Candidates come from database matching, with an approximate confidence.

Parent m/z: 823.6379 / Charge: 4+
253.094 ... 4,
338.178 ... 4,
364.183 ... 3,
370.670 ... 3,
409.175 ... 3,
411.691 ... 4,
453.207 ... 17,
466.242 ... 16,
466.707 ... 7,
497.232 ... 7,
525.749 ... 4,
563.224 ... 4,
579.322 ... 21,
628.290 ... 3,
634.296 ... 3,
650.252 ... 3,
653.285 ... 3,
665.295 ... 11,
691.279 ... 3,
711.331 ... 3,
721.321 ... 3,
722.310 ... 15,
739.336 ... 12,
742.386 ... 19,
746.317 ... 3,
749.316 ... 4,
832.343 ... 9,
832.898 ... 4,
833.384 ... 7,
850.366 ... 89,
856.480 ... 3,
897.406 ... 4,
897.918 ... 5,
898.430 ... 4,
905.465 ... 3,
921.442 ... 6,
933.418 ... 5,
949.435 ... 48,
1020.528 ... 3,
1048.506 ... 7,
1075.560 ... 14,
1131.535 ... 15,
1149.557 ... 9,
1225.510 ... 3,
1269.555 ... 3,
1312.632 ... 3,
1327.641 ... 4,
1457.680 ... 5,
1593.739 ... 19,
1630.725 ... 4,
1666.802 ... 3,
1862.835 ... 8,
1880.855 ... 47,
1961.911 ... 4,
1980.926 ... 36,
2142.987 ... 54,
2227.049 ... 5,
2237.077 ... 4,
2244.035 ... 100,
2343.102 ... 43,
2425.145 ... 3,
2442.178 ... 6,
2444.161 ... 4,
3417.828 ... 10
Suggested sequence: SLHDPDGQVVTYVSEAHEHDGYLYLGSFR
ID confidence: very strong, 99%
Molecular formula: C147H211N39O48 | Share of listed intensity explained: 79% | Bond coverage: 18 of 28 | Source protein: Adipocyte plasma membrane-associated protein (Apmap, Q9D7N9) | Protein positions: 375-403 | Precursor neutral mass: 3290.522 Da | Stretches of unproven order: S1-H3, P5-D6, H17-E18, H19-D20, G21-L23, G26-R29
Fragment matches: 466.242 = y4, 579.322 = y5, 742.386 = y6, 1075.560 = y9, 1327.641 = y11, 1593.739 = y13, 832.898 = y14++, 897.406 = y15++, 1880.855 = y16, 2142.987 = y18, 2244.035 = y19, 2343.102 = y20, 2442.178 = y21, 338.178 = b3, 453.207 = b4, 665.295 = b6, 722.310 = b7, 850.366 = b8, 949.435 = b9, 1048.506 = b10, 1149.557 = b11, 1312.632 = b12, 1862.835 = y16-H2O, 1961.911 = y17-H2O, 2425.145 = y21-NH3, 832.343 = b8-H2O, 466.707 = b9-NH3++, 1131.535 = b11-H2O, 921.442 = a9, 253.094 = internal HD, 364.183 = internal VTY, 497.232 = internal PDGQV

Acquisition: The biological source of the sample is Mus musculus. Experimental condition: material: sperm from caudal epididymis; time: 8 weeks old; multiplexed genotypes: Tmem232 knockout and wild type. Digested with trypsin. Mass spectrometer: timsTOF Pro. Fragment peaks have been charge-reduced to 1+ wherever their charge could be determined.